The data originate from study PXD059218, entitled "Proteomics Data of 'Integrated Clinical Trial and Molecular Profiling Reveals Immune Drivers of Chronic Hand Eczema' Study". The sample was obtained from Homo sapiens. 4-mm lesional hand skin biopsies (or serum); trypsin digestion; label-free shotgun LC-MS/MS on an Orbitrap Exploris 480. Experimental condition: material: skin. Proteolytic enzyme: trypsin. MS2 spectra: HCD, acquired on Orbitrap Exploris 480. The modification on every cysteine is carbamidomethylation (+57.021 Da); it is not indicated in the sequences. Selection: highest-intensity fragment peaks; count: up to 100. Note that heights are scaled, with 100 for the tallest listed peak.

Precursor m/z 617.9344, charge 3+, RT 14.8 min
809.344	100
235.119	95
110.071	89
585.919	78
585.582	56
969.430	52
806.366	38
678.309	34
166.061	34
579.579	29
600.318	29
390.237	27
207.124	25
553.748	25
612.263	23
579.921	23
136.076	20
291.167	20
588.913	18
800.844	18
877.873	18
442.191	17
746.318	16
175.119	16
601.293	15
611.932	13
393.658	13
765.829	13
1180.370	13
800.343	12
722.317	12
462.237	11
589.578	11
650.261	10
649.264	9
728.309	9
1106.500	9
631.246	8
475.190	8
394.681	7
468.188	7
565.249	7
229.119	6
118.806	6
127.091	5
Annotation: 175.12 (y1); 462.24 (y4); 678.31 (y6); 806.37 (y7); 969.43 (y8); 1106.50 (y9); 553.75 (y9^2); 722.32 (y12^2); 765.83 (y13^2); 809.34 (y14^2); 877.87 (y15^2); 585.58 (y15^3); 235.12 (b2); 746.32 (b7); 442.19 (b8^2); 394.68 (y7-H2O^2); 800.34 (y14-H2O^2); 800.84 (y14-NH3^2); 728.31 (b7-H2O); 207.12 (a2); 611.93 (p-H2O^3); 612.26 (p-NH3^3); 110.07 (H immonium); 136.08 (Y immonium); 585.92 (y15^3 13C)
Best hit: PHSSSSYHYQSEGTER - 99%
Modified residues: none
Calculated mass: 1850.7820 Da
Precursor error: -0.3 ppm
Explained intensity: 73%
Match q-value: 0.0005
Source protein: Filaggrin (FLG, P20930)
Position in protein: 3950-3965